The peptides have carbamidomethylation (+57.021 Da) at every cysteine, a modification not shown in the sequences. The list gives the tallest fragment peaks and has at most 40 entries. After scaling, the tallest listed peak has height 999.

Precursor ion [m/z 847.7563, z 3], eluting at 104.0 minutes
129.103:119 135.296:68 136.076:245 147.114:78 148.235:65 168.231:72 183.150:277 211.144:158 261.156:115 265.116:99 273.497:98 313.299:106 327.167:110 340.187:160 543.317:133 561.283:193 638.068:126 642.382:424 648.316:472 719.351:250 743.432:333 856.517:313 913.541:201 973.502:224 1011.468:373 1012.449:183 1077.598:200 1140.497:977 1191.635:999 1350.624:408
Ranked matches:
#1 KSDLVVTIGYDPIEYEASNWNK | 0.99
Mods: none
Precursor mass error: +1.4 ppm
Bonds covered: 13 of 21
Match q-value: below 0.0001
Observed mass: 2540.247 Da
Peak identities:
| m/z | ion |
|---|---|
| 129.103 | y1-H2O |
| 136.076 | immonium Y |
| 147.114 | y1 |
| 183.150 | internal PI-CO |
| 211.144 | internal PI |
| 261.156 | y2 |
| 340.187 | internal PIE |
| 543.317 | b5 |
| 561.283 | y4 |
| 642.382 | b6 |
| 648.316 | y5 |
| 719.351 | y6 |
| 743.432 | b7 |
| 856.517 | b8 |
| 913.541 | b9 |
| 1011.468 | y8 |
| 1140.497 | y9 |
| 1191.635 | b11 |
| 1350.624 | y11 |

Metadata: The sample was sourced from Staphylococcus aureus. Proteins were cut into peptides with trypsin. Spectra from Orbitrap Fusion Lumos.